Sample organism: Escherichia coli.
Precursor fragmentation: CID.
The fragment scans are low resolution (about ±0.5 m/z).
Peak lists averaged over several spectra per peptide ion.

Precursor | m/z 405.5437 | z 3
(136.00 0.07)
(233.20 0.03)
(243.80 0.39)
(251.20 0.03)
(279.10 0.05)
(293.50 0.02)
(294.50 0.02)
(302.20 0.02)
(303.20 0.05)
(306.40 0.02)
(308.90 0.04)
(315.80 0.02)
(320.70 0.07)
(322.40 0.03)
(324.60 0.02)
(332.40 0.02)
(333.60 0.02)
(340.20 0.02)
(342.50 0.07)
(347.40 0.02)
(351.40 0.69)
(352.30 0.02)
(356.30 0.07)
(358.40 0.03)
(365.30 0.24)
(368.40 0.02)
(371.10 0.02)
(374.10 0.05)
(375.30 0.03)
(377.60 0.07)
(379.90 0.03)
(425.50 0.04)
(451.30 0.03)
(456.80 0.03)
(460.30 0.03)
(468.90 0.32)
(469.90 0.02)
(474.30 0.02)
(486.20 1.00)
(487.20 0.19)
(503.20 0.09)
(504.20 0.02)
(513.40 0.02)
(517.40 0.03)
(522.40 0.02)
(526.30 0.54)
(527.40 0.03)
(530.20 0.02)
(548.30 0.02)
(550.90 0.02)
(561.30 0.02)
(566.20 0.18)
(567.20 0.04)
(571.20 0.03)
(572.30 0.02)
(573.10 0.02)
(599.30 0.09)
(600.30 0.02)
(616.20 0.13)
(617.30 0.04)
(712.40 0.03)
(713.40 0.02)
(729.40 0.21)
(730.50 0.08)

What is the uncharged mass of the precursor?
1213.609 Da [(m/z − 1.00728) × 3].

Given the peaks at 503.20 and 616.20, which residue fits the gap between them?
A gap of 113.00 fits leucine or isoleucine (L/I), residue mass 113.08.

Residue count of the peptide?
11 residues.

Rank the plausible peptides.
YDSHLLPGGQK - 0.99

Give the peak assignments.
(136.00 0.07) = ?
(233.20 0.03) = ?
(243.80 0.39) = y5(2+)
(251.20 0.03) = ?
(279.10 0.05) = b2
(293.50 0.02) = ?
(294.50 0.02) = ?
(302.20 0.02) = ?
(303.20 0.05) = ?
(306.40 0.02) = ?
(308.90 0.04) = ?
(315.80 0.02) = ?
(320.70 0.07) = ?
(322.40 0.03) = ?
(324.60 0.02) = ?
(332.40 0.02) = ?
(333.60 0.02) = ?
(340.20 0.02) = ?
(342.50 0.07) = ?
(347.40 0.02) = ?
(351.40 0.69) = y10(3+)
(352.30 0.02) = ?
(356.30 0.07) = ?
(358.40 0.03) = ?
(365.30 0.24) = b6(2+)
(368.40 0.02) = ?
(371.10 0.02) = ?
(374.10 0.05) = ?
(375.30 0.03) = ?
(377.60 0.07) = ?
(379.90 0.03) = ?
(425.50 0.04) = ?
(451.30 0.03) = ?
(456.80 0.03) = ?
(460.30 0.03) = ?
(468.90 0.32) = y9(2+)
(469.90 0.02) = ?
(474.30 0.02) = ?
(486.20 1.00) = y5
(487.20 0.19) = y5 iso1
(503.20 0.09) = b4
(504.20 0.02) = b4 iso1
(513.40 0.02) = ?
(517.40 0.03) = ?
(522.40 0.02) = ?
(526.30 0.54) = y10(2+)
(527.40 0.03) = ?
(530.20 0.02) = ?
(548.30 0.02) = ?
(550.90 0.02) = ?
(561.30 0.02) = ?
(566.20 0.18) = ?
(567.20 0.04) = ?
(571.20 0.03) = ?
(572.30 0.02) = ?
(573.10 0.02) = ?
(599.30 0.09) = y6
(600.30 0.02) = y6 iso1
(616.20 0.13) = b5
(617.30 0.04) = b5 iso1
(712.40 0.03) = y7
(713.40 0.02) = y7 iso1
(729.40 0.21) = b6
(730.50 0.08) = b6 iso1